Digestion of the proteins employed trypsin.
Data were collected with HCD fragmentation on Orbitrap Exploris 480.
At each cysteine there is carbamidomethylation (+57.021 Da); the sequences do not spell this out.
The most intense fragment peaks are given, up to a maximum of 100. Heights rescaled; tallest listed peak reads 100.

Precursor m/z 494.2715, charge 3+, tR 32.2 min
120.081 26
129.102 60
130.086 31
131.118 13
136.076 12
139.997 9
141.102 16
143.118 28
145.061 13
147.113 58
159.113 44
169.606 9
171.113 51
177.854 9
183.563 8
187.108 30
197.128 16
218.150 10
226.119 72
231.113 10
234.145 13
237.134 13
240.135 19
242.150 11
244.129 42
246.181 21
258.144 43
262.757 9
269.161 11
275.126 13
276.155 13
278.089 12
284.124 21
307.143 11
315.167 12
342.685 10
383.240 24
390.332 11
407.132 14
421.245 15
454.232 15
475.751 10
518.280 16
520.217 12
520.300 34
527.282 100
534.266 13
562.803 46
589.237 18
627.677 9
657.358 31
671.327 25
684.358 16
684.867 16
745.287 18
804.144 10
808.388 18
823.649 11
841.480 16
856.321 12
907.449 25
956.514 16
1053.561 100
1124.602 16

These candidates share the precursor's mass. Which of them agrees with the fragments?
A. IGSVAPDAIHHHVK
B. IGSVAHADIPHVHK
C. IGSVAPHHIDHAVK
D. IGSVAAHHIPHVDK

Option A. Compare the matched b and y ions: 15 for A, 10 for B, 11 for C and 8 for D.

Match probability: 99%
Fragment annotation: 147.113 (y1), 246.181 (y2), 383.240 (y3), 520.300 (y4), 657.358 (y5), 841.480 (y7), 421.245 (y7++), 956.514 (y8), 1053.561 (y9), 527.282 (y9++), 1124.602 (y10), 562.803 (y10++), 684.358 (y13++), 171.113 (b2), 258.144 (b3), 129.102 (y1-H2O), 130.086 (y1-NH3), 518.280 (y9-H2O++), 240.135 (b3-H2O), 143.118 (a2), 145.061 (GS internal), 159.113 (SV-CO internal), 187.108 (SV internal), 226.119 (GSV-H2O internal), 237.134 (HV internal), 244.129 (GSV internal), 275.126 (HH internal), 284.124 (APD internal), 315.167 (GSVA internal), 534.266 (PDAIH internal), 671.327 (PDAIHH internal)